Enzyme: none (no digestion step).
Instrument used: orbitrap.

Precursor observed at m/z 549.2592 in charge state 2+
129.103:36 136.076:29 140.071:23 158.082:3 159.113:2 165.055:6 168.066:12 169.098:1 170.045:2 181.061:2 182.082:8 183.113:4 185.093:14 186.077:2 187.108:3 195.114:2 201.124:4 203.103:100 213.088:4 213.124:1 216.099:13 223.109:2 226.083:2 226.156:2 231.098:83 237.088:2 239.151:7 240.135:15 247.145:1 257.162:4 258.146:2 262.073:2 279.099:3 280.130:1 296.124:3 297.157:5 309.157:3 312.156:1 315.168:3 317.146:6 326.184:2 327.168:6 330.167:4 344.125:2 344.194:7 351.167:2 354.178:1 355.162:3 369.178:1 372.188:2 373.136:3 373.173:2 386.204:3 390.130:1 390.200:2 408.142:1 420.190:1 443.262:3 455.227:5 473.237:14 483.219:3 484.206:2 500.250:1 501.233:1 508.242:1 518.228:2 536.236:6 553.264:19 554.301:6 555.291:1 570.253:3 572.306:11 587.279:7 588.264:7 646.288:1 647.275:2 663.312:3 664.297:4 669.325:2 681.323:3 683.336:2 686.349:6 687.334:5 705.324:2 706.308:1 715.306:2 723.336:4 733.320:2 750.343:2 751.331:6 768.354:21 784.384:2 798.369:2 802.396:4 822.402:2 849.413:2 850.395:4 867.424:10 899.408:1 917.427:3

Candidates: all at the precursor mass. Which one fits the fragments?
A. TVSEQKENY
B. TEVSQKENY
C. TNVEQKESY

TEVSQKENY, labeled B.

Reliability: high
Assignments: 182.082 [y1]; 296.124 [y2]; 553.264 [y4]; 681.323 [y5]; 768.354 [y6]; 867.424 [y7]; 231.098 [b2]; 330.167 [b3]; 802.396 [b7]; 279.099 [y2-NH3]; 408.142 [y3-NH3]; 536.236 [y4-NH3]; 663.312 [y5-H2O]; 664.297 [y5-NH3]; 750.343 [y6-H2O]; 751.331 [y6-NH3]; 849.413 [y7-H2O]; 850.395 [y7-NH3]; 213.088 [b2-H2O]; 312.156 [b3-H2O]; 784.384 [b7-H2O]; 899.408 [b8-NH3]; 203.103 [a2]; 159.113 [int VS-CO]; 169.098 [int VS-H2O]; 187.108 [int VS]; 216.099 [int SQ]; 240.135 [int KE-H2O]; 257.162 [int QK]; 258.146 [int KE]; 297.157 [int VSQ-H2O]; 315.168 [int VSQ]; 326.184 [int SQK-H2O]; 344.194 [int SQK]; 354.178 [int KEN-H2O]; 372.188 [int KEN]; 386.204 [int QKE]; 443.262 [int VSQK]; 473.237 [int SQKE]; 500.250 [int QKEN]; 136.076 [imm(Y)]